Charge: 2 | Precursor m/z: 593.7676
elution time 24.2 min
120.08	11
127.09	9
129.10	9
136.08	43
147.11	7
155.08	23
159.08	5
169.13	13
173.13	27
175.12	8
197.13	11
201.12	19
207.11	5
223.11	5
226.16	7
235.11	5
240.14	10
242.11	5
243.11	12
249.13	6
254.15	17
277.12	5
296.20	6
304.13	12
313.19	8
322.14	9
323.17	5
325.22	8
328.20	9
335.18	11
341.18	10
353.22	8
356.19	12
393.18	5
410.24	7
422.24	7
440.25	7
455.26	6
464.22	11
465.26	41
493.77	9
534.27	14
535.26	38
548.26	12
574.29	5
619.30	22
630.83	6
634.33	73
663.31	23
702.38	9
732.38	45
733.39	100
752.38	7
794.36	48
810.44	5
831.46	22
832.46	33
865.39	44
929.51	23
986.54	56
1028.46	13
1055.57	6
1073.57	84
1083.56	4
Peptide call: ASYAMEMVER - 0.99
Mass error: +4.1 ppm | Explained intensity: 19% | From protein: YcaO domain-containing protein (DVU_1223, Q72CR0) | Protein positions: 117-126 | Protein's organism: Nitratidesulfovibrio vulgaris | Precursor neutral mass: 1185.521 Da
Peak annotations:
immonium Y: 136.08
b_2: 159.08
y_1: 175.12
b_3-H2O: 304.13
b_3: 322.14
b_4: 393.18
y_4: 534.27
y_5: 663.31
y_6: 794.36
y_7: 865.39
y_8: 1028.46
Likely co-fragmented peptide: ISGPVVVAEGMK/2 at m/z 593.83, with y_1 147.11, b_2 201.12, y_3 335.18, y_4 464.22, y_5 535.26, y_6 634.33, y_7 733.39, y_8 832.46, y_9 929.51, y_10 986.54, y_11 1073.57

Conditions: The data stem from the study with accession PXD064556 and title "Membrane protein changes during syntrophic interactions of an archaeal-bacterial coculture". Species listed for the study: Nitratidesulfovibrio vulgaris str. Hildenborough and Methanococcus maripaludis S2. Recorded for this sample: material: whole cells; medium: CCMA medium, anaerobic, 37 °C; time: stationary phase. Peptides were produced with trypsin as the protease. Mass spectrometer Orbitrap Exploris 480, fragmentation HCD.